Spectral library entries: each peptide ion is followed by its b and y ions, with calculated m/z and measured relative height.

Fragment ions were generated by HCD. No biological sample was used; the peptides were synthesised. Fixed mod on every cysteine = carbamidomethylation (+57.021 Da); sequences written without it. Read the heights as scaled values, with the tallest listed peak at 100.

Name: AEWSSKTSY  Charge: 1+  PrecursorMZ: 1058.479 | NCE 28
201.087/10 [b2]
269.113/1 [y2]
370.161/3 [y3]
387.166/31 [b3]
474.198/30 [b4]
498.256/38 [y4]
561.230/14 [b5]
585.288/37 [y5]
672.320/30 [y6]
689.325/32 [b6]
790.373/100 [b7]
858.399/39 [y7]
877.405/35 [b8]
987.442/3 [y8]

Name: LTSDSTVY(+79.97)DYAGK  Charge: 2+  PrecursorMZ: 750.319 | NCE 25
147.113/11 [y1]
204.134/17 [y2]
215.139/55 [b2]
275.171/5 [y3]
417.198/28 [b4]
438.235/8 [y4]
504.230/7 [b5]
542.223/7 [y9²⁺]
643.253/23 [y11²⁺]
693.777/29 [y12²⁺]
796.291/68 [y6]
895.360/46 [y7]
996.407/53 [y8]
1083.439/53 [y9]
1198.466/25 [y10]
1285.498/100 [y11]

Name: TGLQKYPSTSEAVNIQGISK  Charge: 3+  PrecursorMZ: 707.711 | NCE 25
147.113/11 [y1]
159.076/5 [b2]
234.145/32 [y2]
272.160/11 [b3]
400.219/13 [b4]
404.250/26 [y4]
429.756/8 [y8²⁺]
465.274/5 [y9²⁺]
528.314/8 [b5]
532.275/3 [b10²⁺]
532.309/34 [y5]
596.796/37 [b11²⁺]
632.314/79 [b12²⁺]
645.393/29 [y6]
681.849/13 [b13²⁺]
691.377/37 [b6]
715.878/8 [y14²⁺]
738.870/16 [b14²⁺]
759.436/100 [y7]
795.412/13 [b15²⁺]
858.504/61 [y8]
861.457/5 [y16²⁺]
875.462/8 [b8]
887.952/8 [b17²⁺]
925.486/8 [y17²⁺]
929.541/45 [y9]
944.494/3 [b18²⁺]
976.510/11 [b9]
982.028/5 [y18²⁺]
1058.584/13 [y10]
1063.542/8 [b10]
1145.616/8 [y11]
1192.584/8 [b11]
1263.622/13 [b12]
1362.690/5 [b13]

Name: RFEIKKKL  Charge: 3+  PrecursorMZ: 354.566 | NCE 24
132.102/12 [y1]
258.697/8 [y4²⁺]
260.197/9 [y2]
304.177/10 [b2]
315.239/93 [y5²⁺]
388.292/21 [y3]
401.750/17 [b6²⁺]
433.219/100 [b3]
465.798/44 [b7²⁺]
516.387/26 [y4]
546.303/14 [b4]
629.471/2 [y5]
674.398/11 [b5]
802.493/9 [b6]

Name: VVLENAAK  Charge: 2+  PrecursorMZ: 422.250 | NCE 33
147.113/42 [y1]
199.144/25 [b2]
218.150/17 [y2]
289.187/15 [y3]
403.230/26 [y4]
532.273/28 [y5]
645.357/100 [y6]
744.425/22 [y7]

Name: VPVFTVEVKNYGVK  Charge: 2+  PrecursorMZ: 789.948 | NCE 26
147.113/9 [y1]
197.128/23 [b2]
296.197/18 [b3]
443.265/14 [b4]
544.313/9 [b5]
580.309/9 [y5]
642.353/27 [y11²⁺]
691.888/14 [y12²⁺]
708.404/14 [y6]
740.414/100 [y13²⁺]
772.424/14 [b7]
807.472/14 [y7]
871.492/5 [b8]
936.515/23 [y8]
1035.583/18 [y9]
1136.631/27 [y10]
1283.699/18 [y11]
1382.768/9 [y12]

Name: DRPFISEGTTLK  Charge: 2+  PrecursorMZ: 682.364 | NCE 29
147.113/29 [y1]
260.197/19 [y2]
272.135/22 [b2]
361.245/8 [y3]
451.722/3 [b8²⁺]
462.292/2 [y4]
502.246/2 [b9²⁺]
516.257/2 [b4]
519.314/10 [y5]
546.800/6 [y10²⁺]
624.851/100 [y11²⁺]
629.341/11 [b5]
648.356/2 [y6]
716.373/4 [b6]
735.388/7 [y7]
845.415/11 [b7]
848.472/3 [y8]
902.437/4 [b8]
1003.484/7 [b9]
1092.594/19 [y10]
1104.532/18 [b10]
1217.616/14 [b11]

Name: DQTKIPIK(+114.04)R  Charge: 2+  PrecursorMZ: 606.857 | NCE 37
175.119/11 [y1]
244.093/21 [b2]
314.200/1 [y4²⁺]
345.140/8 [b3]
417.257/3 [y2]
530.341/2 [y3]
586.320/8 [b5]
627.394/100 [y4]
740.478/34 [y5]
868.573/16 [y6]
969.620/16 [y7]

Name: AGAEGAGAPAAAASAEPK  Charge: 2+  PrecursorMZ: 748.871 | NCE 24
129.066/2 [b2]
200.103/6 [b3]
244.166/9 [y2]
329.146/12 [b4]
373.208/2 [y3]
386.167/10 [b5]
444.245/1 [y4]
456.743/3 [y10²⁺]
457.204/20 [b6]
514.226/9 [b7]
531.277/4 [y5]
584.801/2 [y14²⁺]
585.263/40 [b8]
602.314/3 [y6]
649.323/4 [y15²⁺]
673.352/5 [y7]
684.841/2 [y16²⁺]
744.389/3 [y8]
753.353/1 [b10]
815.426/2 [y9]
824.390/2 [b11]
895.427/2 [b12]
912.479/100 [y10]
966.464/1 [b13]
983.516/11 [y11]
1040.537/40 [y12]
1111.574/8 [y13]
1168.596/15 [y14]
1253.576/2 [b16]

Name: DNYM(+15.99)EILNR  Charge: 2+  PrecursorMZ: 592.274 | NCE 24
175.119/15 [y1]
230.077/70 [b2]
289.162/49 [y2]
393.140/28 [b3]
396.208/8 [y6²⁺]
402.246/85 [y3]
477.739/100 [y7²⁺]
515.330/45 [y4]
534.761/8 [y8²⁺]
540.176/18 [b4]
644.373/87 [y5]
669.218/17 [b5]
782.303/16 [b6]
791.408/80 [y6]
895.387/3 [b7]
954.471/40 [y7]

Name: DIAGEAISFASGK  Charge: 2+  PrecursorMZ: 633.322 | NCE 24
204.134/6 [y2]
229.118/100 [b2]
291.166/14 [y3]
300.155/36 [b3]
357.177/12 [b4]
362.203/9 [y4]
455.237/2 [y9²⁺]
483.748/1 [y10²⁺]
486.219/15 [b5]
509.272/12 [y5]
519.267/22 [y11²⁺]
557.257/19 [b6]
575.809/2 [y12²⁺]
596.304/51 [y6]
670.341/7 [b7]
709.388/36 [y7]
757.373/2 [b8]
780.425/48 [y8]
909.468/14 [y9]
966.489/61 [y10]
975.478/2 [b10]
1037.526/87 [y11]

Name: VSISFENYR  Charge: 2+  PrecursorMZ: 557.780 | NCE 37
175.119/10 [y1]
187.108/18 [b2]
338.182/5 [y2]
387.224/1 [b4]
452.225/16 [y3]
581.268/17 [y4]
728.336/32 [y5]
815.368/100 [y6]
928.452/26 [y7]
1015.484/30 [y8]